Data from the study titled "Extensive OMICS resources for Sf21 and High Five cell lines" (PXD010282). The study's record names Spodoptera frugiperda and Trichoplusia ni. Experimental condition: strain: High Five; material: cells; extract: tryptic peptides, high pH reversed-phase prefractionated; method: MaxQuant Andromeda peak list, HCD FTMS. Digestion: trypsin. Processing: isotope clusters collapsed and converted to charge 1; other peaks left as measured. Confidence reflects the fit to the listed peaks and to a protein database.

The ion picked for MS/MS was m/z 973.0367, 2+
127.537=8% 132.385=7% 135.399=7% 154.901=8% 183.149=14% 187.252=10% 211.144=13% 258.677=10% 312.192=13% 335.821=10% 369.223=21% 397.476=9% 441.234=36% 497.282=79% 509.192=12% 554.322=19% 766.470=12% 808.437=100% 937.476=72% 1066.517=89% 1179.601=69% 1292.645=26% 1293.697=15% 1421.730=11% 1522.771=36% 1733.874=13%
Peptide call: VLPLTELLEEPVDQPPR
How sure: very strong
Modifications: none
Fragment annotation: 369.223 -> y_3 +PPR, 497.282 -> y_4 +Q, 808.437 -> y_7 +PVD, 937.476 -> y_8 +E, 1066.517 -> y_9 +E, 1179.601 -> y_10 +L, 1421.730 -> y_12 +EL, 1522.771 -> y_13 +T, 766.470 -> b_7, 183.149 -> internal-LP-CO, 211.144 -> internal-LP, 312.192 -> internal-PLT, 441.234 -> internal-PLTE, 554.322 -> internal-PLTEL